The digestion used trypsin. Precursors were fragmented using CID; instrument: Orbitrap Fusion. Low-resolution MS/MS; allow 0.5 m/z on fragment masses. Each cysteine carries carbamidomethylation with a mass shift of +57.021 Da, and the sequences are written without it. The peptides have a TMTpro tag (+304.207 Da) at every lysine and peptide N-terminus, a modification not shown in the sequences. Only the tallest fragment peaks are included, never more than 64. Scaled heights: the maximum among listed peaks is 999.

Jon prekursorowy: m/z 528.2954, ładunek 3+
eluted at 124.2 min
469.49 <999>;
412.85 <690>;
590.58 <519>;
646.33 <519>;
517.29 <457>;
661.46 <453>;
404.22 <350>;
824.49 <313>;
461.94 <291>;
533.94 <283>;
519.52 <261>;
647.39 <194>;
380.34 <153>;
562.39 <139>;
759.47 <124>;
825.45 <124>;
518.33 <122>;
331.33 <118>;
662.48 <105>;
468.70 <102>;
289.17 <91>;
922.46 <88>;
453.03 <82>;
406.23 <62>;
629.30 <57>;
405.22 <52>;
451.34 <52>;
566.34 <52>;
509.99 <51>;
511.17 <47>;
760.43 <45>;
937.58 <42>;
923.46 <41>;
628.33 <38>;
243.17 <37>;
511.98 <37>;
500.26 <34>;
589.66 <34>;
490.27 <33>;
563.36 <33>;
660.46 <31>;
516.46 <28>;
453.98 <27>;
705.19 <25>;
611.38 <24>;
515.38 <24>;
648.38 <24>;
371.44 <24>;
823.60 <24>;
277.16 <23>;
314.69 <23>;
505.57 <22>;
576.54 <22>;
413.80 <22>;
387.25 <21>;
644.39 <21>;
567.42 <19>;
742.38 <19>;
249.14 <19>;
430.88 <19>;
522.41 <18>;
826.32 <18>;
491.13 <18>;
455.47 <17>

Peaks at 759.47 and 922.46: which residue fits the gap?
It works out to 162.99, which fits tyrosine (Y) (residue mass 163.06).

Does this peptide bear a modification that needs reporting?
No, nothing to report.

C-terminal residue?
Arginine [R].

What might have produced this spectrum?
GSIVYLEIDNR - 0.99

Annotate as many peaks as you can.
289.17: y2 | 331.33: b4^2 | 380.34: y6^2 | 404.22: y3 | 405.22: y3 isotope | 412.85: b5^2 | 461.94: y7^2 | 469.49: b6^2 | 500.26: y4-NH3 | 517.29: y4 | 518.33: y4 isotope | 533.94: b7^2 | 562.39: b3 | 563.36: b3 isotope | 590.58: b8^2 | 611.38: y10^2 | 628.33: y5-H2O | 629.30: y5-NH3 | 646.33: y5 | 647.39: y5 isotope | 661.46: b4 | 662.48: b4 isotope | 759.47: y6 | 760.43: y6 isotope | 824.49: b5 | 825.45: b5 isotope | 922.46: y7 | 923.46: y7 isotope | 937.58: b6